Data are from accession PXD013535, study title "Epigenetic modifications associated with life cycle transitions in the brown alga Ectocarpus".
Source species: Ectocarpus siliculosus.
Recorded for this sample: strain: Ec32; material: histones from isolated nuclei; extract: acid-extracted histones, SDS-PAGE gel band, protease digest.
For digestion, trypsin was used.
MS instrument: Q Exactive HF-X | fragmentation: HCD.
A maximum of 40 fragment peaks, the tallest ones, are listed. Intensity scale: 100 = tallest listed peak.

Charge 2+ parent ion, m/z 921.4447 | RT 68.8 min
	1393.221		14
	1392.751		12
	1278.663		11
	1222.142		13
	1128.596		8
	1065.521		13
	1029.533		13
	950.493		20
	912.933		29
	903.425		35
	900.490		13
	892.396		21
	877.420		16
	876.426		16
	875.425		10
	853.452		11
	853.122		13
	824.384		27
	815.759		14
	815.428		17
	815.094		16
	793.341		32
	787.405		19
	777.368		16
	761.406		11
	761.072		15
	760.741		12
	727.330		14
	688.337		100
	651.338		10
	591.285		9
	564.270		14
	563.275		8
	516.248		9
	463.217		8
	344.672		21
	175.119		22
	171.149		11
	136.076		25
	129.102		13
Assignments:
y1 +R 175.12
y8 950.49
y9 +D 1065.52
b6 777.37
b7 +D 892.40
precursor-NH3++ 912.93
imm(Y) 136.08
Rank 1: RFNFPDDAVELYAER
Conf.: fairly high
Formula: C83H120N22O26; Calculated monoisotopic mass: 1840.8744 Da; Mass error: +0.2 ppm; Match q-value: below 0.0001; Organism: Ectocarpus siliculosus; Measured neutral mass: 1840.875 Da; Residues the ladder does not order: R1-D6, A8-E14
Another precursor seems to contribute: VVELRKPM(+15.99)GLVLEEDERGNVYIVEIVPGSNASR, 4+, precursor 921.74. Ions: y6 591.29, y7 688.34, y8 787.41, y9 900.49, y10 1029.53, y11 1128.60